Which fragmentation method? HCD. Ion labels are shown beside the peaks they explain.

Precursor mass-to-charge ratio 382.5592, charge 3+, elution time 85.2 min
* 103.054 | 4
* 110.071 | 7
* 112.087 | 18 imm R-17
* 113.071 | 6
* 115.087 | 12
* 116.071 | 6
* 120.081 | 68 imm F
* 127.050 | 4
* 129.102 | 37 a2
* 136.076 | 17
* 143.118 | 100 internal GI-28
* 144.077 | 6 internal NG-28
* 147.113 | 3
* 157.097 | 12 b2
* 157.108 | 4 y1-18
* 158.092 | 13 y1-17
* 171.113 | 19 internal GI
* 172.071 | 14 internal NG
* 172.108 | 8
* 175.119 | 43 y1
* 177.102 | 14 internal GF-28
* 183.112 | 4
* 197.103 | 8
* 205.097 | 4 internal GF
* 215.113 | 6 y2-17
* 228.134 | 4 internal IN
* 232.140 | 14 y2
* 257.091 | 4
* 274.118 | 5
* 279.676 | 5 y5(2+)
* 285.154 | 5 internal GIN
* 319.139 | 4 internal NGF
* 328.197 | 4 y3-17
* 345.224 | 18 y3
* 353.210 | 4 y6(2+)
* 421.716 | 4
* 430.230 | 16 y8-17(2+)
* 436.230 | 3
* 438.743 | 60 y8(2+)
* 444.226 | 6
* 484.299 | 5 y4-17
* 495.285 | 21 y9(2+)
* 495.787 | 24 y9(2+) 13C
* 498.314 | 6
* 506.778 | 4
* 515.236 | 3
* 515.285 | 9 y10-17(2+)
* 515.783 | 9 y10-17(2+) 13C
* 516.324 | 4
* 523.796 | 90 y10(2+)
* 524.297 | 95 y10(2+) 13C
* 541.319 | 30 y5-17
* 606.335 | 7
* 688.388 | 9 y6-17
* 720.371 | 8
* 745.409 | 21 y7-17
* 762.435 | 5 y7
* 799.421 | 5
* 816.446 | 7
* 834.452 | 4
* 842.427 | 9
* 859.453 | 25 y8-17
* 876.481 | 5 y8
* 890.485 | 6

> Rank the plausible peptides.
VGINGFGRIGR, firm

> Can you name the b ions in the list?
b2.